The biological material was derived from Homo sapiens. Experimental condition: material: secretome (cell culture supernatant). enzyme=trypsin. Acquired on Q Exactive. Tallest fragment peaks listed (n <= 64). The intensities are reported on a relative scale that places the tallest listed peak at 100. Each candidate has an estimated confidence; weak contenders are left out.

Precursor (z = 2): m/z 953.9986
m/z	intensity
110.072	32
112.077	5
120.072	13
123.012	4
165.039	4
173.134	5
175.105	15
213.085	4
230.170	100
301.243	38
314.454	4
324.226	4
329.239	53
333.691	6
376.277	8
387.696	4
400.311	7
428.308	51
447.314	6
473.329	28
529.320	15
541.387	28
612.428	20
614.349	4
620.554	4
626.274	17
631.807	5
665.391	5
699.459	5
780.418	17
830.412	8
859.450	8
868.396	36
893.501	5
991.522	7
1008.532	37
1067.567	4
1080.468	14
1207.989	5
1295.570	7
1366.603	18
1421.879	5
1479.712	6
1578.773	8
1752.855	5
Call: (+229.16)-VVLASQPDLEC(+57.02)GFSR
Confidence: confident
Mods: a TMT 6/10/11-plex tag on the N-terminus and carbamidomethylation on C11
Formula: C80[13C]4H136N21[15N]O26S
Monoisotopic mass: 1905.9821 Da
Precursor error: +0.3 ppm
Share of listed intensity explained: 60%
Stretches of unproven order: P7-D8, L9-E10, C11-R15
Peak labels: PD internal = 213.085 | intact tag = 230.170 | a1 = 301.243 | b1 = 329.239 | a2 = 400.311 | b2 = 428.308 | b3 = 541.387 | b4 = 612.428 | y5 = 626.274 | b5 = 699.459 | y7 = 868.396 | y9 = 1080.468 | y11 = 1295.570 | y12 = 1366.603 | y13 = 1479.712 | y14 = 1578.773